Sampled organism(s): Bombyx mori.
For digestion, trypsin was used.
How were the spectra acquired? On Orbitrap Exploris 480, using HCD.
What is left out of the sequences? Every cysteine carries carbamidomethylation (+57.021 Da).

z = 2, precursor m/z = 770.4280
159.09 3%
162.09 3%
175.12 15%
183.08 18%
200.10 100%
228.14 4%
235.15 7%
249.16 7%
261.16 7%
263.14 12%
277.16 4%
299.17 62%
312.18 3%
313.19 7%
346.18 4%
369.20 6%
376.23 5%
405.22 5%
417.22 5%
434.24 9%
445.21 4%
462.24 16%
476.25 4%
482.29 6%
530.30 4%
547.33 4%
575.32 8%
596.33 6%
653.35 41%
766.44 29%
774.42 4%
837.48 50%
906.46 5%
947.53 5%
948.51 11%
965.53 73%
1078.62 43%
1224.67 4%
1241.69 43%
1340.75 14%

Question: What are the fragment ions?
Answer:
* 175.12 = y1
* 183.08 = b2-NH3
* 200.10 = b2
* 228.14 = QV internal
* 235.15 = VY-CO internal
* 249.16 = YI-CO internal
* 263.14 = VY internal
* 277.16 = YI internal
* 299.17 = b3
* 312.18 = y2
* 313.19 = IQA internal
* 369.20 = y3
* 376.23 = VYI internal
* 405.22 = YIQ internal
* 434.24 = a4
* 445.21 = b4-NH3
* 462.24 = b4
* 476.25 = YIQA internal
* 482.29 = y4
* 547.33 = a5
* 575.32 = b5
* 596.33 = y5
* 653.35 = y6
* 766.44 = y7
* 774.42 = b7
* 837.48 = y8
* 948.51 = y9-NH3
* 965.53 = y9
* 1078.62 = y10
* 1241.69 = y11
* 1340.75 = y12

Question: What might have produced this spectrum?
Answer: AQVYIQAIGNLGHR
How sure: 0.99

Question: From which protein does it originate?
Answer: Vitellogenin (VG, Q27309), residues 634 to 647; number of other genes with the same peptide: 1.